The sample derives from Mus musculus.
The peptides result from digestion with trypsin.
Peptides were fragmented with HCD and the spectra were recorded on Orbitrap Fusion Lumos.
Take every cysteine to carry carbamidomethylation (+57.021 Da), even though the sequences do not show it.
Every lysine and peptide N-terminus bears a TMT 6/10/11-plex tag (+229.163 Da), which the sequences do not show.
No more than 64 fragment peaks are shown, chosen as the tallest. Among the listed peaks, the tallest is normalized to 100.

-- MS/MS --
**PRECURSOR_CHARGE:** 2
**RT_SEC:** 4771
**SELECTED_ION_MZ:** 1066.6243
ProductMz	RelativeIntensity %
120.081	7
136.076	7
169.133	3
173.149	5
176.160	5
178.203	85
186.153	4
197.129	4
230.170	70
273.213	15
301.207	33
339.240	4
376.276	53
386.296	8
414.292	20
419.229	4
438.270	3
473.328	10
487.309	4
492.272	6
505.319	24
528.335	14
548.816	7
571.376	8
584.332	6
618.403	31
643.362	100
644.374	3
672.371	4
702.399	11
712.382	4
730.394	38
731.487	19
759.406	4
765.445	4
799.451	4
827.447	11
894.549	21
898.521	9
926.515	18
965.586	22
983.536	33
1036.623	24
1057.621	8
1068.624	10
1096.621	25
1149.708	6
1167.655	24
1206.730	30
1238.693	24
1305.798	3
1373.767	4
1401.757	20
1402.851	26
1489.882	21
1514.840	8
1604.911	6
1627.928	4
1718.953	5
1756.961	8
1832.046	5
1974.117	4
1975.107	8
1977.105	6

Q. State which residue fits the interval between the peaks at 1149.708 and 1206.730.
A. The gap amounts to 57.022; the matching residue is glycine (G) at residue mass 57.021.

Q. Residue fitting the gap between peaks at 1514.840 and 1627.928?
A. Peak-to-peak difference 113.088; matches leucine or isoleucine (L/I), residue mass 113.084.

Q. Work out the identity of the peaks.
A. 136.076 imm Y, 169.133 internal-PV-CO, 197.129 internal-PV, 230.170 intact tag, 273.213 a1, 301.207 b1, 376.276 y1, 386.296 a2, 414.292 b2, 419.229 internal-LAAY, 438.270 internal-PVGLA, 487.309 y2-H2O, 505.319 y2, 528.335 b3, 618.403 y3, 643.362 b4, 702.399 a5, 712.382 b5-H2O, 730.394 b5, 731.487 y4, 799.451 a6, 827.447 b6, 894.549 y5, 898.521 a7, 926.515 b7, 965.586 y6, 983.536 b8, 1036.623 y7, 1057.621 precursor-H2O++, 1068.624 a9, 1096.621 b9, 1149.708 y8, 1167.655 b10, 1206.730 y9, 1238.693 b11, 1305.798 y10, 1373.767 a12, 1401.757 b12, 1402.851 y11, 1489.882 y12, 1514.840 b13, 1604.911 y13, 1627.928 b14, 1718.953 y14, 1756.961 b15, 1832.046 y15

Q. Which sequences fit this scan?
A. ALNDSPVGLAAYILEK
How sure: very high, 99%

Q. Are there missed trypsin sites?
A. No missed cleavages.